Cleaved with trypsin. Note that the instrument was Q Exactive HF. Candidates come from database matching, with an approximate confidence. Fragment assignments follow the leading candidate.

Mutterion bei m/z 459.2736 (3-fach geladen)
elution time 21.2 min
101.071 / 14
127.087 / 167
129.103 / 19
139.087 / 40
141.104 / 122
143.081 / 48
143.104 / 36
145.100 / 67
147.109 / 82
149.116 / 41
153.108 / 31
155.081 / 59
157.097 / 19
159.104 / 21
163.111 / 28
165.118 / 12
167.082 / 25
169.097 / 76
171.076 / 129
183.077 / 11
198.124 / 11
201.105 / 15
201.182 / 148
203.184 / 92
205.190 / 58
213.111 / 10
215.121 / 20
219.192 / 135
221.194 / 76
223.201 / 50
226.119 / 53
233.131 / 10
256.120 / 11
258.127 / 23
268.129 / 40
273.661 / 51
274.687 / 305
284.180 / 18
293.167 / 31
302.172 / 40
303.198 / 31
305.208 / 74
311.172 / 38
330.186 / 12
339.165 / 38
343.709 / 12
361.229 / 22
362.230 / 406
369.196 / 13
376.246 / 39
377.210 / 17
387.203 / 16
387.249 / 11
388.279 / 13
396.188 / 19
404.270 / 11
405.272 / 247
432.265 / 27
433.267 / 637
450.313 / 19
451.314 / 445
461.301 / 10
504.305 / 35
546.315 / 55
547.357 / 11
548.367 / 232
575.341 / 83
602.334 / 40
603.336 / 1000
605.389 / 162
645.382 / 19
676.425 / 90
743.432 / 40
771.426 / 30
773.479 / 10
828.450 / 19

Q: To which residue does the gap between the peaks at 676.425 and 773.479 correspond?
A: The residue matching the gap of 97.054 is proline (P), residue mass 97.053.

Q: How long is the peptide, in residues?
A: Length: 9 residues.

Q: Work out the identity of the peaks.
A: 451.31 y1, 676.43 y4, 773.48 y5, 362.23 b1, 546.32 b3, 603.34 b4, 575.34 a4, 226.12 PGA internal, 339.17 SPGP internal, 305.21 whole tag

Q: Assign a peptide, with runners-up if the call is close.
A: {"[+304.2054]-GSPGPPGAK[+304.2054]": 0.98}